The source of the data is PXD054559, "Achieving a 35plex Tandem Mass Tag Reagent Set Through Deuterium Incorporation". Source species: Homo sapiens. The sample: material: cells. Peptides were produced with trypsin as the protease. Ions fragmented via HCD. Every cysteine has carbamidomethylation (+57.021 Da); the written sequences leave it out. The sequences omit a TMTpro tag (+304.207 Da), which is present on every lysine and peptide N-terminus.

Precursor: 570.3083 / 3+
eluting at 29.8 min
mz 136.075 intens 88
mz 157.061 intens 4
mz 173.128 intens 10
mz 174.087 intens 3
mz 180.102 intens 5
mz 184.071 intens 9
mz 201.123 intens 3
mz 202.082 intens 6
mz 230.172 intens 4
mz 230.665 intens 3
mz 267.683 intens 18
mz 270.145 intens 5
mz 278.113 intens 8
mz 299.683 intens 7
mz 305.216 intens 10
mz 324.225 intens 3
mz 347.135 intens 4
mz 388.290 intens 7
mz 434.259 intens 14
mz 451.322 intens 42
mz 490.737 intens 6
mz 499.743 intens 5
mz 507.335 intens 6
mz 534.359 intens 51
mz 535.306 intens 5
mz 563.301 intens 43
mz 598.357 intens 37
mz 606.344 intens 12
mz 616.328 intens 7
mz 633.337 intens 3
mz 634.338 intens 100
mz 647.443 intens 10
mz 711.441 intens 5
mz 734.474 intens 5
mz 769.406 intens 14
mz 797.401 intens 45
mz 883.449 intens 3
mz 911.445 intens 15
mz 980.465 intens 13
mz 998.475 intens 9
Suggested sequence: EEAYNSLM[Oxidation]K
P(correct): 99%
Modified residues: oxidation on M8
Calculated monoisotopic mass: 1707.8999 Da
Precursor error: +1.9 ppm
Cleavages seen: 8 of 8
From protein: Leucine-rich PPR motif-containing protein, mitochondrial (LRPPRC, P42704)
Location: 1318-1326
Taxon: Homo sapiens
Measured neutral mass: 1707.903 Da
Annotated peaks:
451.322 → y1+ +K
598.357 → y2+ +M[Oxidation]
299.683 → y2++
711.441 → y3+ +L
434.259 → b1+ +E
563.301 → b2+ +E
634.338 → b3+ +A
797.401 → b4+ +Y
911.445 → b5+ +N
998.475 → b6+ +S
534.359 → y2-CH4SO+
267.683 → y2-CH4SO++
647.443 → y3-CH4SO+
734.474 → y4-CH4SO+
616.328 → b3-H2O+
980.465 → b6-H2O+
535.306 → a2+
606.344 → a3+
769.406 → a4+
883.449 → a5+
173.128 → int(SL-CO)
174.087 → int(NS-CO)
184.071 → int(NS-H2O)
201.123 → int(SL)
202.082 → int(NS)
278.113 → int(YN)
136.075 → imm. Y
305.216 → whole tag